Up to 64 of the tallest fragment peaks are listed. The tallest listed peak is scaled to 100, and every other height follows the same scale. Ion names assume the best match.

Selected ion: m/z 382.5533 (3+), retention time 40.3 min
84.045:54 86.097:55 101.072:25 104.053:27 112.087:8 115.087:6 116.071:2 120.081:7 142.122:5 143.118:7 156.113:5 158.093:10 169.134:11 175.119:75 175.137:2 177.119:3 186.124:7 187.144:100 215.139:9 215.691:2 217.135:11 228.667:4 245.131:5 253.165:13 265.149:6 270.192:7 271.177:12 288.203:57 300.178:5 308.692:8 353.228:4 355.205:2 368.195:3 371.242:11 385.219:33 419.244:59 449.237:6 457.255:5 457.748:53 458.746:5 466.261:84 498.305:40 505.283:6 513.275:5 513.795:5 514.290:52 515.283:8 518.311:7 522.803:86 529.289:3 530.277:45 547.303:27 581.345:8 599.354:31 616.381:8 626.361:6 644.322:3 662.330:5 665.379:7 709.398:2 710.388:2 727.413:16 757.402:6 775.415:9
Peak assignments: 187.144 a2 | 522.803 y8²⁺ | 466.261 y7²⁺ | 175.119 y1 | 419.244 y3 | 288.203 y2 | 86.097 imm L/I | 84.045 imm Q-NH3 | 457.748 y7-NH3²⁺ | 514.290 y8-NH3²⁺ | 530.277 y4-NH3 | 498.305 internal LRLD | 385.219 internal RLD | 599.354 b5 | 547.303 y4 | 104.053 imm M | 101.072 imm Q | 727.413 b6 | 271.177 y2-NH3 | 217.135 internal MI-CO | 371.242 b3 | 158.093 y1-NH3 | 775.415 y6 | 215.139 b2 | 112.087 imm R-NH3 | 581.345 b5-H2O | 186.124 b3²⁺ | 270.192 y2-H2O | 757.402 y6-H2O | 300.178 b5²⁺ | 245.131 internal MI | 513.275 internal RLDQ | 662.330 y5 | 513.795 y8-H2O²⁺ | 457.255 y7-H2O²⁺ | 353.228 b3-H2O | 529.289 y4-H2O | 177.119 b3-H2O²⁺ | 644.322 y5-H2O | 709.398 b6-H2O | 355.205 b6-H2O²⁺ | 710.388 b6-NH3
Candidates:
- TLRLDQMIR	99%
Monoisotopic mass: 1144.6387 Da; Matched intensity: 89%; Measured neutral mass: 1144.638 Da; Order not shown by the fragments: none

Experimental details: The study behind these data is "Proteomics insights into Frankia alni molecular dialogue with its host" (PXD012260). The sample comes from Frankia alni ACN14a. Sample details: strain: ACN14a. The proteins underwent trypsin digestion. The measurements were made on Q Exactive.